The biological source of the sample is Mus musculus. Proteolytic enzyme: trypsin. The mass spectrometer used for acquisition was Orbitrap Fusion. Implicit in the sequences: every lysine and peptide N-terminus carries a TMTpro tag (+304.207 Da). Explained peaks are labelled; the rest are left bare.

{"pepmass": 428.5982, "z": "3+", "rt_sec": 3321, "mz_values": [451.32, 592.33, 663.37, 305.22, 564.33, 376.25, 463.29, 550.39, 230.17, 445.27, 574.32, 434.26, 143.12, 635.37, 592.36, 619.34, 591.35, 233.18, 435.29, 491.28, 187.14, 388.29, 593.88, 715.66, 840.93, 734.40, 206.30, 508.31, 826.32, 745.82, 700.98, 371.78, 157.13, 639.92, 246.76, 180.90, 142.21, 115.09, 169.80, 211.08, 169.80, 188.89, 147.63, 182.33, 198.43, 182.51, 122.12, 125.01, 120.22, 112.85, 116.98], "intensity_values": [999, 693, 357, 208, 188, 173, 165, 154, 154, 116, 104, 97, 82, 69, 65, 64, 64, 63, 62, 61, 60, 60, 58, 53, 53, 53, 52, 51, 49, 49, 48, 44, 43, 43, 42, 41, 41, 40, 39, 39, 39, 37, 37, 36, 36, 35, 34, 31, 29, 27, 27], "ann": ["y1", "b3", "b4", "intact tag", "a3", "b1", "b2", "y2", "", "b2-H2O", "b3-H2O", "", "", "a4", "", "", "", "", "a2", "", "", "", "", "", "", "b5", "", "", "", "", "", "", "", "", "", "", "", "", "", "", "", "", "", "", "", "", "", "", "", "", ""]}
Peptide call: ASEAAVK
Match confidence: very high
PTMs: only the fixed ones
Molecular formula: C44[13C]14H100N10[15N]4O17
Calculated monoisotopic mass: 1282.7742 Da
Precursor error: -1.1 ppm
Cleavages seen: 6 of 6
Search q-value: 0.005